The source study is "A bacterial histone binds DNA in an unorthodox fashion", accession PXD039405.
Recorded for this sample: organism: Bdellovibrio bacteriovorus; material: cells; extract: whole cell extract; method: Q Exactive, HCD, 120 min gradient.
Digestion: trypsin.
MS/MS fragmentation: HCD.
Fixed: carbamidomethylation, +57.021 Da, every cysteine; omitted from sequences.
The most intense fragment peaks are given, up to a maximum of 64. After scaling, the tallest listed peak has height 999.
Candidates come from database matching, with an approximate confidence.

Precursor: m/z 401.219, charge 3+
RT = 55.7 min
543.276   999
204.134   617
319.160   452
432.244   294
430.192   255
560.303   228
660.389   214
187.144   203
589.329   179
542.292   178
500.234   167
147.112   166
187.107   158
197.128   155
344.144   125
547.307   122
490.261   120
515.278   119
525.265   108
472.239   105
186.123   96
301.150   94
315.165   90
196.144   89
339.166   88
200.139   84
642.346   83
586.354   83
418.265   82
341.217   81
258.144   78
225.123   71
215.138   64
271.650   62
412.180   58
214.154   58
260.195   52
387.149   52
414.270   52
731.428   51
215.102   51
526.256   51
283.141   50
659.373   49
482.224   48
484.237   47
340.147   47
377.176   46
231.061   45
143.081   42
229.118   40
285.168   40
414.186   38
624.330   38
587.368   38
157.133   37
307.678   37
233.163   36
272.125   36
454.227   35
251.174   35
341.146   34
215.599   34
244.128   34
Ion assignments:
m/z 147.112: y1
m/z 186.123: y2-H2O
m/z 187.107: y2-NH3
m/z 200.139: b2
m/z 204.134: y2
m/z 215.599: b4(2+)
m/z 229.118: int(DL)
m/z 231.061: int(DD)
m/z 244.128: int(KD)
m/z 271.650: y5-H2O(2+)
m/z 301.150: y3-H2O
m/z 315.165: b3
m/z 319.160: y3
m/z 341.217: int(LVQ)
m/z 344.144: int(DDL)
m/z 412.180: b4-H2O
m/z 430.192: b4
m/z 432.244: y4
m/z 472.239: int(KDDL)
m/z 515.278: a5
m/z 525.265: b5-H2O
m/z 542.292: y5-H2O
m/z 543.276: b5
m/z 560.303: y5
m/z 624.330: b6-H2O
m/z 642.346: b6
m/z 659.373: y6
Interpretation: AKDDLVQIDGK
Assignment confidence: 0.99
Modifications: none
Bonds covered: 9 of 10
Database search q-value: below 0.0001
Measured neutral mass: 1200.635 Da
Stretches of unproven order: A1-K2